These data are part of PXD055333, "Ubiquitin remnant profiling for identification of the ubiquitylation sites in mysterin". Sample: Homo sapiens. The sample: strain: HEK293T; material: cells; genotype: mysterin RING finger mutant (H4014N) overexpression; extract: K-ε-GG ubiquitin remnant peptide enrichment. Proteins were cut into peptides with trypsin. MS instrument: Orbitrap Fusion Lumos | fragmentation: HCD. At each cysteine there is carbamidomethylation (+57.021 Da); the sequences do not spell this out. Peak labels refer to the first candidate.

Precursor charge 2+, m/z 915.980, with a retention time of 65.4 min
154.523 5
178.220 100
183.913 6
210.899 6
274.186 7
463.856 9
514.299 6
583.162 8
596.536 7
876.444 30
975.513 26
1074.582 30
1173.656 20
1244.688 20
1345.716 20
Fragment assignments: y2 at 274.186, y8 at 876.444, y9 at 975.513, y10 at 1074.582, y11 at 1173.656, y12 at 1244.688, K(gg)TAV internal at 514.299
First choice: ENK(gg)TAVVVGTITDDVR (90%)
Molecular formula: C76H131N23O29
Share of listed intensity explained: 46%
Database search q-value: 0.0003
Protein: Large ribosomal subunit protein eL18 (RPL18, Q07020)
Location: 76-91
Measured neutral mass: 1829.945 Da
Residues the ladder does not order: E1-T4, G9-D14, V15-R16